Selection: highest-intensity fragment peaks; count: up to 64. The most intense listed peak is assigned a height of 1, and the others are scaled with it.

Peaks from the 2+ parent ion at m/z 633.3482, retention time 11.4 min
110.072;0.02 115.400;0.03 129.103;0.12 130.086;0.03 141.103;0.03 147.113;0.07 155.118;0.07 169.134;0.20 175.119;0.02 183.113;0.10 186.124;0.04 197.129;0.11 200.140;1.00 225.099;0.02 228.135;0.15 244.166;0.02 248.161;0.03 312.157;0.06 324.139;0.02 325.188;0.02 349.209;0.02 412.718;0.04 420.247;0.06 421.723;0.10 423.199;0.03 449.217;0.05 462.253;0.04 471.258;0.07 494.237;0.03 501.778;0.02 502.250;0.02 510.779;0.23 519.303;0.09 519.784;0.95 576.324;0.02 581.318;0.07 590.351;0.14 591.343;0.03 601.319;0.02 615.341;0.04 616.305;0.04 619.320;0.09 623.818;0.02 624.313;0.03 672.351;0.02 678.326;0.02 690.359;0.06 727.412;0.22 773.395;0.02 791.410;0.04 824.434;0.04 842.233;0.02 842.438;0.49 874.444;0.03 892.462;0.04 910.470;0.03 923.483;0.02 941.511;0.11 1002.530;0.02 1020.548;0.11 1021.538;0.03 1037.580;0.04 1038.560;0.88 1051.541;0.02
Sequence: NIPVN[Deamidated]HAVATTK
Confidence: very strong
Precursor error: +3.4 ppm
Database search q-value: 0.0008
Protein match: Methyl-coenzyme M reductase subunit beta (mcrB, Q6LWZ9)
Observed mass: 1264.682 Da
Order not shown by the fragments: A7-V8
Ion assignments:
147.11  y1
248.16  y2
349.21  y3
420.25  y4
590.35  y6
727.41  y7
842.44  y8
421.72  y8(2+)
941.51  y9
471.26  y9(2+)
1038.56  y10
519.78  y10(2+)
576.32  y11(2+)
228.14  b2
325.19  b3
129.10  y1-H2O
130.09  y1-NH3
824.43  y8-H2O
412.72  y8-H2O(2+)
462.25  y9-H2O(2+)
1020.55  y10-H2O
1021.54  y10-NH3
510.78  y10-H2O(2+)
200.14  a2
169.13  internal-PV-CO
197.13  internal-PV
312.16  internal-PVN[Deamidated]
423.20  internal-VN[Deamidated]HA
449.22  internal-PVN[Deamidated]H
619.32  internal-PVN[Deamidated]HAV
110.07  immonium H

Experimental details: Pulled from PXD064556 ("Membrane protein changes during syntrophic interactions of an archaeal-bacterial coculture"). Organisms in this study: Nitratidesulfovibrio vulgaris str. Hildenborough and Methanococcus maripaludis S2. Sample details: treatment: monoculture; material: whole cells; medium: CCMA medium, anaerobic, 37 °C; time: stationary phase. Digestion enzyme: trypsin. Run on Orbitrap Exploris 480, fragmented with HCD.